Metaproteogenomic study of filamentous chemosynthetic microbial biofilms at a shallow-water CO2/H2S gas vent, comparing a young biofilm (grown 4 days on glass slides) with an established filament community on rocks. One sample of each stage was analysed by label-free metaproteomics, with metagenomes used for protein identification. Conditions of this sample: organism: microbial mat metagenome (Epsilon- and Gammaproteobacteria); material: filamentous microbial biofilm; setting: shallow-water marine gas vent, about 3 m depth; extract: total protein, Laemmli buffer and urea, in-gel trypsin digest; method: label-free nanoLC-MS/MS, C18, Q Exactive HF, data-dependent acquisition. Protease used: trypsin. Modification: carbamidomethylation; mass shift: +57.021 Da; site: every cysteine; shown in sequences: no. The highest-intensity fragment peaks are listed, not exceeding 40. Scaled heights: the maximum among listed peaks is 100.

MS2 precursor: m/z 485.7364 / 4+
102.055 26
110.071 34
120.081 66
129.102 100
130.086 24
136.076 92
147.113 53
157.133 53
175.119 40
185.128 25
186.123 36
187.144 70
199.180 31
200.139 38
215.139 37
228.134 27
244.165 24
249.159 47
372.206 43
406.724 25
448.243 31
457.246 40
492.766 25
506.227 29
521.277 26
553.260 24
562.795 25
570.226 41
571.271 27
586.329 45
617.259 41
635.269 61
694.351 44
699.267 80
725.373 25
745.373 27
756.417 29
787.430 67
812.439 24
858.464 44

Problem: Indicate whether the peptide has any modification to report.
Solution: The answer is yes: oxidation on M15 and oxidation on M16.

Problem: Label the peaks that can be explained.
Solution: y1 +K at 147.113, y4 +EM[Oxidation]M[Oxidation] at 570.226, y5 +E at 699.267, b2 +KG at 186.123, b7 at 812.439, b7(2+) at 406.724, b8(2+) +T at 457.246, b9(2+) +A at 492.766, b10(2+) +G at 521.277, y1-18 at 129.102, y1-17 at 130.086, y4-64 at 506.227, y5-64 at 635.269, b8-18(2+) at 448.243, b11-18(2+) at 562.795, immonium E at 102.055, immonium H at 110.071, immonium Y at 136.076

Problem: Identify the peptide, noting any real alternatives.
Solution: KGHYLNVTAGTVEEM[Oxidation]M[Oxidation]K
Estimated probability: 0.99
Could also be: -

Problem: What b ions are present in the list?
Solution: b2, b7, b8, b9 and b10.

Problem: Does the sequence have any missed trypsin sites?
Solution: 1 left uncut: after K1.

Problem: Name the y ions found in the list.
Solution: y1, y4 and y5.